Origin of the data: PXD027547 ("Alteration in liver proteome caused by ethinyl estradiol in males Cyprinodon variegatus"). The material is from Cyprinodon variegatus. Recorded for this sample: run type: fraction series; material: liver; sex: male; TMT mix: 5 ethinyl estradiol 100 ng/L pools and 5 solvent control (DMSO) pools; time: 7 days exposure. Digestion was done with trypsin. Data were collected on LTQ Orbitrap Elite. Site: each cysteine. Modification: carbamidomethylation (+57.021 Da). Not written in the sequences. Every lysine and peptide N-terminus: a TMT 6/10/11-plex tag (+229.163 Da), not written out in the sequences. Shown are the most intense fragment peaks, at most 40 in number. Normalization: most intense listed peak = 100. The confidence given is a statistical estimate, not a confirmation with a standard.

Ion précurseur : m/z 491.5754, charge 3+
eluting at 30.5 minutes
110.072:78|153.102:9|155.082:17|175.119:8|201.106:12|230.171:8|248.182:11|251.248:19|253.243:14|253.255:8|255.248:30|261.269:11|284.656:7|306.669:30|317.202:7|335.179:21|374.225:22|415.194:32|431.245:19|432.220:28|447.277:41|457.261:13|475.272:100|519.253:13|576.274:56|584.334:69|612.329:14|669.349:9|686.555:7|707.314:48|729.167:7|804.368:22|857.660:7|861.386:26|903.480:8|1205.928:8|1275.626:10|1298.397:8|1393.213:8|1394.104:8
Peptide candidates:
#1 SGTHGPMGSP[+15.9949]GSR: firm, 99%
Modifications: oxidation on P10 | Molecular formula: C56[13C]4H98N19[15N]O21S | Theoretical neutral mass: 1471.7041 Da | Stretches of unproven order: P10-S12
Assignments:
- 110.072: immonium H
- 155.082: internal GP
- 175.119: y1
- 230.171: intact tag
- 306.669: b4 2+
- 317.202: b1
- 335.179: b5 2+
- 374.225: b2
- 415.194: y4-NH3
- 432.220: y4
- 447.277: a3
- 457.261: b3-H2O
- 475.272: b3
- 519.253: y5
- 576.274: y6
- 584.334: a4
- 612.329: b4
- 669.349: b5
- 707.314: y7
- 804.368: y8
- 861.386: y9